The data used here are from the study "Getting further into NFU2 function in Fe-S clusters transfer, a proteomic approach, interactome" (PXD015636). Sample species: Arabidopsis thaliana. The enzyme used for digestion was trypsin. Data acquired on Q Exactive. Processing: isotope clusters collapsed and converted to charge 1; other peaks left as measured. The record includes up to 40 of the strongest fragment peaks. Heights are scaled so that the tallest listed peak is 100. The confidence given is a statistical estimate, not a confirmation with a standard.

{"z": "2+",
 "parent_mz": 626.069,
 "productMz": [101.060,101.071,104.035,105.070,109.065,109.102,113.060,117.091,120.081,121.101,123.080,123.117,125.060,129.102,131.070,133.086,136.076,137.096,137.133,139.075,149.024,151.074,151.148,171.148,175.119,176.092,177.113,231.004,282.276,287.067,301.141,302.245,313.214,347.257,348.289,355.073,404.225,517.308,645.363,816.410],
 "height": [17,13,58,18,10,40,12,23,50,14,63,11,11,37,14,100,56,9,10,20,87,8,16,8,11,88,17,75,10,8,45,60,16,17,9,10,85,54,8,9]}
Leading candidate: no confident match
Precursor neutral mass: 1250.123 Da